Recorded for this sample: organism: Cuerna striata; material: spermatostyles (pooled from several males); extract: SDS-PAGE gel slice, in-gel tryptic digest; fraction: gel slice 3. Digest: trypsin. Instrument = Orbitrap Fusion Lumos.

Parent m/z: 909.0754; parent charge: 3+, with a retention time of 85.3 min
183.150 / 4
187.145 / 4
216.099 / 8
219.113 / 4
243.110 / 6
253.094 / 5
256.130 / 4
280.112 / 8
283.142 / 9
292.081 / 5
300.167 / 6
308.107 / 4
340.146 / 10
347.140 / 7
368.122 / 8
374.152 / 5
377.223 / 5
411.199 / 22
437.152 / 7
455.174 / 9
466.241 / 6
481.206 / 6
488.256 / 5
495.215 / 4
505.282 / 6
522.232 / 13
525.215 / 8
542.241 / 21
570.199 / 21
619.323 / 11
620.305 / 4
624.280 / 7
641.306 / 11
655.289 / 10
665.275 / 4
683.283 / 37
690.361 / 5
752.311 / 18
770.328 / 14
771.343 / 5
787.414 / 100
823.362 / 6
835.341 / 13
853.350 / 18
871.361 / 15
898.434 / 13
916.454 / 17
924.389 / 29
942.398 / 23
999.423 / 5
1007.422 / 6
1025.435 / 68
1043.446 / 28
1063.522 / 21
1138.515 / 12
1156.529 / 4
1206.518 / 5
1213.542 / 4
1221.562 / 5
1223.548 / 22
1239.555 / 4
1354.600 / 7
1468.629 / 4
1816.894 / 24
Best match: AMHDDLSTATITNMC[Carbamidomethyl]FEPANQMVK (prob. 0.99)
Formula: C113H181N31O39S4
Monoisotopic mass: 2724.2016 Da
Cleavages seen: 18 of 23
Precursor neutral mass: 2724.204 Da
Residues the ladder does not order: A1-H3, S7-T8, M22-K24
Annotation: 377.223 is y3, 505.282 is y4, 619.323 is y5, 690.361 is y6, 787.414 is y7, 916.454 is y8, 1063.522 is y9, 1223.548 is y10, 1354.600 is y11, 1468.629 is y12, 340.146 is b3, 455.174 is b4, 570.199 is b5, 683.283 is b6, 871.361 is b8, 942.398 is b9, 1043.446 is b10, 522.232 is b10++, 1156.529 is b11, 488.256 is y4-NH3, 898.434 is y8-H2O, 1206.518 is y10-NH3, 665.275 is b6-H2O, 752.311 is b7-H2O, 853.350 is b8-H2O, 924.389 is b9-H2O, 1025.435 is b10-H2O, 1138.515 is b11-H2O, 1239.555 is b12-H2O, 655.289 is a6, 216.099 is internal TN, 243.110 is internal NQ, 253.094 is internal HD, 280.112 is internal C[Carbamidomethyl]F-CO, 283.142 is internal PAN, 292.081 is internal MC[Carbamidomethyl], 308.107 is internal C[Carbamidomethyl]F, 347.140 is internal TNM, 368.122 is internal HDD, 374.152 is internal NQM, 411.199 is internal PANQ, 437.152 is internal C[Carbamidomethyl]FE, 481.206 is internal HDDL, 542.241 is internal PANQM, 641.306 is internal PANQMV